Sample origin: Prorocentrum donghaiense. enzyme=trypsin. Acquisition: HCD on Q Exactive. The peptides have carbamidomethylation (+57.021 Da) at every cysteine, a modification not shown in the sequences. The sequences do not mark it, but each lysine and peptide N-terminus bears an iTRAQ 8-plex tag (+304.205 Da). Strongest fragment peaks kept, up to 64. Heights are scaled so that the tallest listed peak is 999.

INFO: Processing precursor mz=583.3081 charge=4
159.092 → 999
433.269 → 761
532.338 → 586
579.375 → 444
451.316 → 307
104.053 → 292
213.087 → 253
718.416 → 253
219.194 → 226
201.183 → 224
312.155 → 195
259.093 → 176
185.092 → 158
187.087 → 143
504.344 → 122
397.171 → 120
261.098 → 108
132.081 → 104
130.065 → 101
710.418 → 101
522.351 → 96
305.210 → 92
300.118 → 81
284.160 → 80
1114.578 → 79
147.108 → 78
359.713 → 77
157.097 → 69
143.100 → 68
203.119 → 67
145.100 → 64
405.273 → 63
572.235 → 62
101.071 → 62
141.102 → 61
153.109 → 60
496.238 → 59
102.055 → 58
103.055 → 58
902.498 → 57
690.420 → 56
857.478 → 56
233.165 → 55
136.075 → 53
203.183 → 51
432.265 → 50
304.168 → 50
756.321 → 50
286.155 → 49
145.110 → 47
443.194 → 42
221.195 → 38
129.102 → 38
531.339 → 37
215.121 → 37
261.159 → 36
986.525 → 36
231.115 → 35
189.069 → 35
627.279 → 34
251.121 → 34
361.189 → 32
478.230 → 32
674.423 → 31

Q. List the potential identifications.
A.
1. QVWPSPDVMEFMGAK (99%)

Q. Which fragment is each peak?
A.
mz,ion
159.092,immonium W
433.269,b1+
532.338,b2+
579.375,y3+
451.316,y1+
104.053,immonium M
213.087,int(PD)
718.416,b3+
312.155,int(PDV)
185.092,int(PS)
504.344,a2+
397.171,int(PSPD)
710.418,y4+
522.351,y2+
305.210,tag ion
300.118,int(SPD)
1114.578,b7+
157.097,int(PS-CO)
203.119,int(VM-CO)
405.273,a1+
572.235,int(PDVME)
101.071,immonium Q
496.238,int(PSPDV)
102.055,immonium E
902.498,b5+
690.420,a3+
857.478,y5+
286.155,int(VW)
443.194,int(PDVM)
986.525,y6+
231.115,int(VM)
189.069,int(MG)
627.279,int(PSPDVM)

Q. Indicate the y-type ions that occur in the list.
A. y1, y2, y3, y4, y5 and y6.

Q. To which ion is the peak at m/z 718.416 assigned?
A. What appears at m/z 718.416 is b3+, namely the first 3 residues (QVW), charge 1+.

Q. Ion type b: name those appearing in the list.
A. b1, b2, b3, b5 and b7.